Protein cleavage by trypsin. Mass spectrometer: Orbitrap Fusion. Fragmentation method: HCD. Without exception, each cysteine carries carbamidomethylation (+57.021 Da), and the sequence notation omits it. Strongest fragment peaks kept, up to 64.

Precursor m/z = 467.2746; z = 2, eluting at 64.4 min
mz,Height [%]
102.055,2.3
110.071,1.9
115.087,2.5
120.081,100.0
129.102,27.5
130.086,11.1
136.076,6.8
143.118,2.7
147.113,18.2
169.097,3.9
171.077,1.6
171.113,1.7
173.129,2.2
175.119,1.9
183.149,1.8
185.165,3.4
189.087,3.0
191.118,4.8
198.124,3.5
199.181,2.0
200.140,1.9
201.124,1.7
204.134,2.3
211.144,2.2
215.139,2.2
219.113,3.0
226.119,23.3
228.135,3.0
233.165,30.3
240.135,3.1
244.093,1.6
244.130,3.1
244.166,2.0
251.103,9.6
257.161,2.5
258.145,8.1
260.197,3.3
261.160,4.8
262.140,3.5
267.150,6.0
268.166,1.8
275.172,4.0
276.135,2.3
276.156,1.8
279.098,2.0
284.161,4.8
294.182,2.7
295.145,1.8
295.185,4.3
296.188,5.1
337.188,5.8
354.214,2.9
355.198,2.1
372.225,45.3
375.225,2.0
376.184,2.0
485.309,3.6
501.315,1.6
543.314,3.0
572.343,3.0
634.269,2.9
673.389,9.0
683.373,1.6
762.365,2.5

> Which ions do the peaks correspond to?
120.081 [immonium F]; 129.102 [y1-H2O]; 130.086 [y1-NH3]; 147.113 [y1]; 171.077 [TS-H2O internal]; 173.129 [SL-CO internal]; 183.149 [LP-CO internal]; 189.087 [TS internal]; 198.124 [PQ-CO internal]; 201.124 [SL internal]; 211.144 [LP internal]; 215.139 [LT internal]; 226.119 [PQ internal]; 233.165 [a2]; 257.161 [y2-H2O]; 258.145 [y2-NH3]; 261.160 [b2]; 275.172 [y2]; 354.214 [y3-H2O]; 355.198 [y3-NH3]; 372.225 [y3]; 485.309 [y4]; 572.343 [y5]; 673.389 [y6]

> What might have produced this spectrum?
FLTSLPQK
Confidence: almost certain, 99%

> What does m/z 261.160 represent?
You are looking at b2 at m/z 261.160, which corresponds to the first 2 residues (FL), charge 1+.

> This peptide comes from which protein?
Putative metallophosphoesterase (HMPREF0397_1878, D5RF93), residues 216 to 223.

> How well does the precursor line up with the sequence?
Theoretical m/z = 467.2738, thus error = +1.6 ppm.